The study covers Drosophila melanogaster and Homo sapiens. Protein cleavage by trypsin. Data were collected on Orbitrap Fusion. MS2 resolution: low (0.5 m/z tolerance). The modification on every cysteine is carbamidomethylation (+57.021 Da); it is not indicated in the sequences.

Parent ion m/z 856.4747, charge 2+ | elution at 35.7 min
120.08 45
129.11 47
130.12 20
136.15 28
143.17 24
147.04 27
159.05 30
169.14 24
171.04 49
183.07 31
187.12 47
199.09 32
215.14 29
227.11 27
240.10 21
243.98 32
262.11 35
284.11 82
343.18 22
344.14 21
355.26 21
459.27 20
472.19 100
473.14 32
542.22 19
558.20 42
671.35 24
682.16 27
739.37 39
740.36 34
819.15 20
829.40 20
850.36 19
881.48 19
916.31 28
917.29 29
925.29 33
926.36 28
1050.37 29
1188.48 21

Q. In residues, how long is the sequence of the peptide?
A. A total of 15 residues.

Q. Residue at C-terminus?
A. It is lysine (K).

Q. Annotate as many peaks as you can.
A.
ion	m/z
F immonium	120.08
y1-H2O	129.11
a2	143.17
y1	147.04
W immonium	159.05
b2	171.04
y2	262.11
b3	284.11
y4	472.19
y4 M+1	473.14
y7	739.37
y8	925.29

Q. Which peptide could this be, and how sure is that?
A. AVILQDFWGPLPLDK - 99%

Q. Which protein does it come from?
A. Tetratricopeptide repeat protein 14 homolog (CG6621, Q9VGU5, Drosophila melanogaster), residues 161 to 175 (not unique: other genes encoding it, 1).

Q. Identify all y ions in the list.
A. y1, y2, y4, y7 and y8.